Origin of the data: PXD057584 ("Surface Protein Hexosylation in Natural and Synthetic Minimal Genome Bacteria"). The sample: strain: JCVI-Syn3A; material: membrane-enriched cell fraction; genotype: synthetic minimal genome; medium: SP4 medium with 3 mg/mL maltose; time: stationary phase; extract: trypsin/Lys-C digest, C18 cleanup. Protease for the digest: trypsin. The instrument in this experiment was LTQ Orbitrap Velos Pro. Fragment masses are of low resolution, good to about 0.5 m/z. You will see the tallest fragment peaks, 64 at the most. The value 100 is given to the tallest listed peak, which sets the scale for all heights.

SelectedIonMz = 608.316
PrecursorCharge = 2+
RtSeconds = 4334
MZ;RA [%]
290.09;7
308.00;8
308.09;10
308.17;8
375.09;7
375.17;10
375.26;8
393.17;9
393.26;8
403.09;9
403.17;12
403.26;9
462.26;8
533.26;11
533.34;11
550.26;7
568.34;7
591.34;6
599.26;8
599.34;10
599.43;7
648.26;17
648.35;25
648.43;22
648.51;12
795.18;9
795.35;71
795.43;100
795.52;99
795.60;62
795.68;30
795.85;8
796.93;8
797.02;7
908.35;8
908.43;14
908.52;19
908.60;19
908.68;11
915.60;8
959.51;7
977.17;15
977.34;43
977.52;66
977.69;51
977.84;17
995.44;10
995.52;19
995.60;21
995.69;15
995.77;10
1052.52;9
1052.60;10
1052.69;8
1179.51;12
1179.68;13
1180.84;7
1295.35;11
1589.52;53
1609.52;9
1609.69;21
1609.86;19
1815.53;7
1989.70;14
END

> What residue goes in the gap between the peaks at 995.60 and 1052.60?
The gap is 57.00, which matches glycine (G), residue mass 57.02.

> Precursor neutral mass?
1214.617 Da, where the mass equals 2 times (m/z − 1.00728).

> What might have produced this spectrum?
YGSIFDATLTK
Conf.: secure, 99%

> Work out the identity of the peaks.
795.43 [y(7)], 648.35 [y(6)], 995.60 [y(9)], 908.60 [y(8)], 403.17 [b(4)-H2O], 533.34 [y(5)], 308.09 [b(3)], 1052.60 [y(10)], 599.34 [p-H2O++], 393.17 [a(4)], 462.26 [y(4)], 550.26 [b(5)-H2O], 568.34 [b(5)], 290.09 [b(3)-H2O]

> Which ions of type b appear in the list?
b3 and b5.